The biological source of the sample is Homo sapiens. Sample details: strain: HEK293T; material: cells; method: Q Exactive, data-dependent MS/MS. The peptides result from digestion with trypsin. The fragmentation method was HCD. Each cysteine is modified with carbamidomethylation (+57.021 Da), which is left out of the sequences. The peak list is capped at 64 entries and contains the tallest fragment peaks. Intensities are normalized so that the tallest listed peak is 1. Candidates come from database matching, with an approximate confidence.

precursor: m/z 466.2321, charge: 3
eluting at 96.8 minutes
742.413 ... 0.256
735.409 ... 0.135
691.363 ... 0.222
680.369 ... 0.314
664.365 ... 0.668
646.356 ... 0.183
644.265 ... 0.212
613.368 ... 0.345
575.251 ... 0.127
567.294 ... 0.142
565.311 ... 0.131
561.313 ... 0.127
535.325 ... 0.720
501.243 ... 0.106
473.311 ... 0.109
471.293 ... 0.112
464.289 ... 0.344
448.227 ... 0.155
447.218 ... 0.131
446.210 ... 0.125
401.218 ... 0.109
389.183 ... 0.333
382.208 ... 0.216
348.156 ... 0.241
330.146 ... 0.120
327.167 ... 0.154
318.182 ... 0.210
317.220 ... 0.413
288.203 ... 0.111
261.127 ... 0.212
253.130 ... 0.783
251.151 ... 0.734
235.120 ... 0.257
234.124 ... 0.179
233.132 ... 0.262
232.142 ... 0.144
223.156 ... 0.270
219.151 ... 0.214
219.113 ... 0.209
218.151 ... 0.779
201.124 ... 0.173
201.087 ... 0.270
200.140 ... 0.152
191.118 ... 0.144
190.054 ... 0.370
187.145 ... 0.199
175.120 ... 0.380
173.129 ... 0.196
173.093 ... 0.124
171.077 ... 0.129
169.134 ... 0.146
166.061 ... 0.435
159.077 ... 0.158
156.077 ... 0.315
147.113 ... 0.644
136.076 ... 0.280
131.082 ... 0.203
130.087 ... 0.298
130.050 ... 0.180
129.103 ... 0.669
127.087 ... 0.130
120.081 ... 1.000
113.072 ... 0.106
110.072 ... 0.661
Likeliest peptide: M(+15.99)LQGESAEAFVAK, probability 99%
Modified residues: oxidation on M1 | Intensity explained: 45% | Cleavages seen: 11 of 12 | Protein: U3 small nucleolar RNA-associated protein 6 homolog (UTP6, Q9NYH9)
Peaks accounted for:
- 120.08: imm F
- 129.10: y1-H2O
- 130.09: y1-NH3
- 147.11: y1
- 200.14: y2-H2O
- 201.12: y2-NH3
- 218.15: y2
- 233.13: a2
- 261.13: b2
- 317.22: y3
- 318.18: internal AFV
- 330.15: internal EAF-H2O
- 348.16: internal EAF
- 382.21: b4-CH4SO
- 389.18: b3
- 446.21: b4
- 464.29: y4
- 535.33: y5
- 575.25: b5
- 646.36: y6-H2O
- 664.37: y6
- 735.41: y7